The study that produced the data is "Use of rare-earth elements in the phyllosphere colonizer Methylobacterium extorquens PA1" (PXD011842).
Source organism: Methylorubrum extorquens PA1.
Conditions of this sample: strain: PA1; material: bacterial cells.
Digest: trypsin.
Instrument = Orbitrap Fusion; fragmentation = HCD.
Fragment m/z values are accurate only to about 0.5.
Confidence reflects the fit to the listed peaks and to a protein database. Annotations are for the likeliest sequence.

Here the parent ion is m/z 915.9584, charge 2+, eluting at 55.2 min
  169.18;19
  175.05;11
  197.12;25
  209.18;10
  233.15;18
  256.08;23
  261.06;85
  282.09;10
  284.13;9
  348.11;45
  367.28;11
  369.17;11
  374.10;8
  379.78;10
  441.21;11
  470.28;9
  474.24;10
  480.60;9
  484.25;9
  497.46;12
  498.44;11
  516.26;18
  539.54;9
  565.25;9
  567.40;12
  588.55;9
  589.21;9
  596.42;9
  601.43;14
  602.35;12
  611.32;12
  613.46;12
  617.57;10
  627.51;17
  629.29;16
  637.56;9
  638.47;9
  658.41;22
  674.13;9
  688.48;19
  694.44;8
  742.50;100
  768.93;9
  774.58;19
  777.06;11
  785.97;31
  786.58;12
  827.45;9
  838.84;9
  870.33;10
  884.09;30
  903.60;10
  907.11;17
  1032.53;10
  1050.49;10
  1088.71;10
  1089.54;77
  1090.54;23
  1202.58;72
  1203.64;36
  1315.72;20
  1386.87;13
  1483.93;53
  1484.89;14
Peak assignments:
175.05	y1
474.24	y4
637.56	y5
774.58	y6
903.60	y7
1032.53	y8
1089.54	y9
1202.58	y10
1315.72	y11
658.41	y11++
1386.87	y12
1483.93	y13
785.97	y14++
261.06	b2
348.11	b3
516.26	b5
629.29	b6
742.50	b7
611.32	b6-H2O
233.15	a2
601.43	a6
907.11	precursor-H2O++
1090.54	y9 isotope
1203.64	y10 isotope
1484.89	y13 isotope
Likeliest peptide: M[Oxidation]LSPAILGEEHYEVAR (99%)
PTMs: oxidation on M1
Formula: C80H127N21O26S
Calculated mass: 1829.8982 Da
Explained intensity: 62%
Bond coverage: 12 of 15
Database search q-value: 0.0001
Source protein: ATP synthase subunit beta (atpD, A0A1S1P256)
Organism: Methylorubrum extorquens
Neutral mass: 1829.902 Da